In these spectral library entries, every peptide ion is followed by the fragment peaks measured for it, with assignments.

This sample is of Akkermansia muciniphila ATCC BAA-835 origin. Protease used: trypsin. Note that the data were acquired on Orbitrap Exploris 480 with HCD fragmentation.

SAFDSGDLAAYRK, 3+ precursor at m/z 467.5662
120.081	546	imm(F)
131.082	302	a2
143.118	170	?
153.103	35	?
159.076	109	b2
171.113	353	?
175.072	25	?
175.119	115	?
185.092	53	?
191.118	52	?
199.108	115	?
203.067	32	?
213.087	127	?
217.097	32	?
219.112	26	?
219.150	136	?
235.108	66	?
247.145	57	?
260.088	29	int. DSG
263.102	61	?
266.667	34	?
267.168	46	?
273.160	49	?
296.126	34	?
300.118	73	?
301.175	26	?
314.134	50	?
318.180	153	?
361.181	59	?
375.115	48	int. DSGD
407.215	25	?
407.718	134	?
416.219	108	?
416.723	999	?
436.281	30	?
447.245	34	y8++
458.242	101	?
460.252	42	?
490.762	142	y9++
516.306	23	?
517.273	736	?
532.325	212	?
533.329	314	?
537.315	153	y4
548.276	116	y10++
577.771	26	?
608.352	193	y5
612.804	24	y11-H2O++
616.342	298	?
619.357	208	?
620.359	450	?
620.488	23	?
621.809	102	y11++
717.374	48	?
721.438	82	y6
734.383	190	?
735.386	684	?
763.409	411	?
821.412	35	?
832.438	180	?
834.448	186	?
893.488	56	y8
980.515	85	y9
1095.542	42	y10
Estimated probability: 0.99

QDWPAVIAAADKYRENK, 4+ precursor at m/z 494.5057
110.071	55	?
115.087	70	int. AA-CO
120.081	73	?
129.102	216	y1-H2O
141.102	48	int. PA-CO
143.082	91	int. AA
143.118	39	?
147.113	41	y1
157.133	60	int. IA-CO
159.092	250	imm(W)
169.097	91	int. PA
175.118	41	?
185.129	66	int. IA
185.165	69	?
241.114	59	?
244.094	69	b2
250.118	66	?
256.166	38	int. IAA
261.157	57	y2
268.166	64	int. PAV
355.177	42	int. WPA
389.204	51	y10+++
412.164	59	b3-H2O
419.235	93	y6++
430.171	155	b3
476.746	78	y7++
510.189	60	?
511.259	47	?
512.264	230	y8++
515.952	128	y14+++
519.253	93	?
525.300	64	?
527.224	95	b4
538.779	39	y9-H2O++
539.271	53	y9-NH3++
545.308	42	?
546.300	43	y4
547.783	496	y9++
566.796	40	?
574.298	75	y10-H2O++
574.794	121	y10-NH3++
580.251	121	b5-H2O
581.245	89	b5-NH3
583.302	999	y10++
598.261	229	b5
598.825	56	?
631.390	40	?
639.844	524	y11++
658.385	54	?
669.336	47	a6
679.320	103	b6-H2O
680.309	43	b6-NH3
689.380	140	y12++
692.339	47	y5-NH3
697.328	188	b6
709.365	152	y5
724.893	87	y13++
727.389	70	?
773.428	67	y14++
837.461	114	y6
952.486	93	b9
1023.524	79	b10
1094.569	59	y9
1165.603	51	y10
Estimated probability: 0.99

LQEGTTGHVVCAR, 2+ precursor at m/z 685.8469
101.071	32	imm(Q)
110.071	61	imm(H)
125.510	33	?
129.102	67	?
131.118	271	?
169.097	32	?
175.119	106	y1
187.109	25	?
208.097	26	?
214.155	41	a2
225.123	172	b2-NH3
242.150	451	b2
246.157	35	y2
258.108	75	int. QE
312.118	72	?
349.164	149	y3
371.196	93	b3
383.155	68	?
385.171	26	?
421.718	44	y8++
448.233	208	y4
453.252	24	?
456.245	28	?
472.282	50	?
491.751	51	y10-H2O++
500.752	119	y10++
512.195	51	?
521.199	73	?
540.278	32	?
547.304	172	y5
553.268	27	?
556.269	135	y11-H2O++
558.325	107	?
561.181	100	?
565.274	278	y11++
569.327	44	?
602.780	28	?
611.292	45	?
611.789	72	?
620.298	215	y12-H2O++
620.792	388	y12-NH3++
629.303	116	y12++
634.796	31	?
659.323	60	?
667.838	33	?
668.316	219	?
668.829	77	?
676.845	141	p-H2O++
677.869	26	?
741.383	312	y7
764.883	24	?
791.895	41	?
824.403	63	?
842.431	316	y8
923.462	59	b9
943.479	158	y9
982.487	33	y10-H2O
1000.500	522	y10
1022.535	34	b10
1111.536	117	y11-H2O
1112.523	53	y11-NH3
1129.542	999	y11
1240.586	30	y12-NH3
1257.602	29	y12
Estimated probability: 0.99

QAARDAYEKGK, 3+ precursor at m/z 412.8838
101.071	23	a1
102.055	46	imm(E)
110.072	37	?
128.107	99	?
129.102	401	y1-H2O
130.087	38	y1-NH3
136.076	131	imm(Y)
147.113	75	y1
159.113	37	?
173.128	326	?
175.119	28	?
183.113	71	?
186.124	134	y2-H2O
201.123	225	?
203.103	30	?
204.135	71	y2
231.099	49	?
240.135	38	?
263.126	30	b5-NH3++
275.208	25	?
303.668	45	y5-H2O++
312.155	46	?
312.672	23	y5++
317.194	42	?
329.189	37	?
332.228	114	y3
348.191	23	y6++
349.186	60	?
363.195	155	?
381.206	35	?
400.877	90	?
403.725	71	?
406.879	271	p-H2O+++
410.214	23	b4-NH3
432.224	35	?
443.264	30	y4-H2O
461.270	49	y4
478.233	33	int. YEKG
495.293	288	?
496.303	51	?
503.260	33	?
508.253	34	b9-H2O++
519.273	60	y9++
525.242	146	b5-NH3
526.254	32	?
529.273	93	?
536.763	21	b10-H2O++
545.775	45	b10++
554.789	57	y10++
579.276	24	?
596.275	97	b6-NH3
597.293	33	?
606.325	121	y5-H2O
610.312	36	?
624.336	664	y5
657.372	25	?
702.393	27	?
707.370	61	?
725.383	999	?
728.406	25	?
735.363	70	?
759.353	32	b7-NH3
887.413	27	b8-H2O
888.400	34	b8-NH3
Estimated probability: 0.99

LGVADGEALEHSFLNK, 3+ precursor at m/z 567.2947
101.071	81	?
110.071	82	imm(H)
120.081	160	imm(F)
129.102	824	y1-H2O
130.086	113	y1-NH3
143.118	310	a2
147.113	240	y1
157.097	252	int. GV
171.113	614	b2
187.071	211	int. AD
225.160	97	?
226.119	155	?
228.135	115	int. LN
244.093	98	int. ADG
244.130	110	y2-NH3
258.108	104	int. GEA
261.156	441	y2
270.182	281	b3
302.099	138	int. DGE
343.160	78	int. GVAD
355.125	69	?
373.136	223	int. ADGE
374.239	160	y3
444.175	63	?
494.266	73	y8++
521.308	114	y4
529.787	221	y9++
594.808	62	?
608.340	286	y5
614.297	117	?
622.817	577	y11++
630.350	67	?
671.331	82	y12-H2O++
671.824	87	y12-NH3++
680.330	605	y12++
706.843	146	y13-H2O++
715.849	999	y13++
727.385	80	y6-H2O
728.394	198	?
736.925	86	?
745.398	456	y6
750.426	107	?
750.922	328	?
759.433	92	?
765.386	183	y14++
785.387	82	y15-NH3++
793.895	460	y15++
800.956	192	?
814.954	166	?
823.365	86	?
856.432	86	y7-H2O
874.444	459	y7
987.529	357	y8
1039.449	81	?
1041.531	70	y9-NH3
1058.565	377	y9
1099.508	116	?
1170.542	140	?
1213.554	68	?
1214.551	69	?
1244.627	153	y11
1285.587	78	?
1359.656	118	y12
1430.688	71	y13
Estimated probability: 0.99